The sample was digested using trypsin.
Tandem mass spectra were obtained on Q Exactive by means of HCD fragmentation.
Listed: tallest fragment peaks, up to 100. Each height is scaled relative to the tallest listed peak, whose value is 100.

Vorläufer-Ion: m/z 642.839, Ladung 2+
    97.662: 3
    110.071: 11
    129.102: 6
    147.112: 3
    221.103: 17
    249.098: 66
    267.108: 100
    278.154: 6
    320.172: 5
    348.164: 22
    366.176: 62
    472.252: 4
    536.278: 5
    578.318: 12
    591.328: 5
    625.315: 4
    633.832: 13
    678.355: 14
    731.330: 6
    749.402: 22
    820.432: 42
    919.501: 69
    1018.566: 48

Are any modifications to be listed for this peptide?
Yes. Reportable: a diglycine remnant of ubiquitin on K8.

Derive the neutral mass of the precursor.
In daltons, 1283.663, from (m/z − 1.00728) × 2.

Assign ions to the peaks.
y1	147.112
y2	278.154
y4	591.328
y5	678.355
y6	749.402
y7	820.432
y8	919.501
y9	1018.566
y10++	578.318
b2	267.108
b3	366.176
b5	536.278
y1-H2O	129.102
b2-H2O	249.098
b3-H2O	348.164
p-H2O++	633.832
int AASK(gg)	472.252
imm(H)	110.071

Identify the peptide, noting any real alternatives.
EHVVAASK(gg)AMK (prob. 98%)

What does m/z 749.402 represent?
Peak at m/z 749.402, assigned y6: the last 6 residues (ASKAMK), charge 1+.